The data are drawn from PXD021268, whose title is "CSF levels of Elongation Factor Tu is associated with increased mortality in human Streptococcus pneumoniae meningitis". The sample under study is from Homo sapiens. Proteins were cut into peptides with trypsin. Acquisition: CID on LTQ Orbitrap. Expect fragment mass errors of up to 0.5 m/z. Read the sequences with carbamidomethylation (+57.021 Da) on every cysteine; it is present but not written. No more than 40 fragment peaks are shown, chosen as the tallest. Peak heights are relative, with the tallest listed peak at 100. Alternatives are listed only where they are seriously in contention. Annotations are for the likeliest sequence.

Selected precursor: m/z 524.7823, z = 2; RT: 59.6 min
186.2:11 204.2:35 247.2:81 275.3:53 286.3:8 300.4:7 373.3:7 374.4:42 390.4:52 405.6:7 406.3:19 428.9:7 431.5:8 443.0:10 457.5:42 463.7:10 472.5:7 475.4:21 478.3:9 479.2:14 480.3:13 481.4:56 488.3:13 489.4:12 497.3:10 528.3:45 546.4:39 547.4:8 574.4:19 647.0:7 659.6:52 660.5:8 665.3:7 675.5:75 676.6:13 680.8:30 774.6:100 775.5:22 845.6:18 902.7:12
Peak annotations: 374.4 -> y3; 774.6 -> y7; 675.5 -> b6; 902.7 -> b8; 247.2 -> a2; 275.3 -> y2 or b2; 475.4 -> y4 or b4; 574.4 -> b5 or y5; 676.6 -> b6 M+1; 775.5 -> y7 M+1
Proposed sequence: CNSIVTVKK (0.98)
PTMs: only the fixed ones | Calculated monoisotopic mass: 1047.5747 Da | Share of listed intensity explained: 43% | Cleavages seen: 3 of 8 | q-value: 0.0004 | Protein match: Mitofusin-2 (MFN2, O95140) | Taxon: Homo sapiens